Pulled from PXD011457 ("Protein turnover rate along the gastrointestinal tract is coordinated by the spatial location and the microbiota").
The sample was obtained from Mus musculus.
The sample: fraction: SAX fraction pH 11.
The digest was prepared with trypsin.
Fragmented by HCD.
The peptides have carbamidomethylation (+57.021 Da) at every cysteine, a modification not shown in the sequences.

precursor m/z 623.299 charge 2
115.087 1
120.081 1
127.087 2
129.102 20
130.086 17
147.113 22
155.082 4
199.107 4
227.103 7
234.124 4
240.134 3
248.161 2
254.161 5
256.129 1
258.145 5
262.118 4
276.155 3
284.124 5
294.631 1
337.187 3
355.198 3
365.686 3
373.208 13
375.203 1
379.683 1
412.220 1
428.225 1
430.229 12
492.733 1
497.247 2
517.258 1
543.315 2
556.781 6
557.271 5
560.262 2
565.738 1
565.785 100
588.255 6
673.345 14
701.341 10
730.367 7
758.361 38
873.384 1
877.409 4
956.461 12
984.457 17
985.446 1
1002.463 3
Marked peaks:
565.785  y10^2+
147.113  y1
129.102  y1-H2O
130.086  y1-NH3
373.208  y3
430.229  y4
701.341  int. PRSSCL
227.103  int. PE
556.781  y10-H2O^2+
588.255  int. PRSSC
254.161  int. PR
258.145  y2-H2O
557.271  y10-NH3^2+
284.124  int. GPE
199.107  int. PE-CO
155.082  int. GP
877.409  y8
276.155  y2
355.198  y3-H2O
543.315  y5
127.087  int. GP-CO
428.225  int. PRSS
873.384  b8
517.258  y9^2+
412.220  y4-H2O
Interpretation: DPRSSCLGPEK 99%
Mods: only the fixed ones
Chemical formula: C50H84N16O19S
Calculated mass: 1244.5819 Da
Bonds covered: 8 of 10
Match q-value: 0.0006
Residues the ladder does not order: S4-C6